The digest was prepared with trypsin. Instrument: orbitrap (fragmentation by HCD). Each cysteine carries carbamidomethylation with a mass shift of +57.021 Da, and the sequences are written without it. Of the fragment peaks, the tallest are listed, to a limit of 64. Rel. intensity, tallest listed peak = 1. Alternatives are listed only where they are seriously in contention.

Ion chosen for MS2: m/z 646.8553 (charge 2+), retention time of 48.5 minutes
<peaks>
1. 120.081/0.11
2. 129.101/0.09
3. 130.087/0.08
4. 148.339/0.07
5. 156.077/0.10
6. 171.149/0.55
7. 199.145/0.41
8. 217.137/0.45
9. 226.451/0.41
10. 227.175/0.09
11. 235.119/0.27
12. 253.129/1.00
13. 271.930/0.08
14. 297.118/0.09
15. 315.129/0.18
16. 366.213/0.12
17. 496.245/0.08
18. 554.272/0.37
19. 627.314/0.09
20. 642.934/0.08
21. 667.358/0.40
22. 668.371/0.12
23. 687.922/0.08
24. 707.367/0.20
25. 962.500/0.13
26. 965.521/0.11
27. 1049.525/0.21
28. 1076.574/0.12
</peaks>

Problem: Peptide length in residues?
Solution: It contains 12 residues.

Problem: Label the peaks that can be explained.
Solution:
ion	m/z
y(1)	156.077
a(2)	171.149
b(2)	199.145
int(II)	227.175
y(2)-18	235.119
y(2)	253.129
int(ENA-18)	297.118
int(ENA)	315.129
y(3)	366.213
y(5)	554.272
y(6)	667.358
y(9)	965.521

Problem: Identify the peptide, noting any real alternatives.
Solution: VVENAIIGMLPH
Est. probability: 99%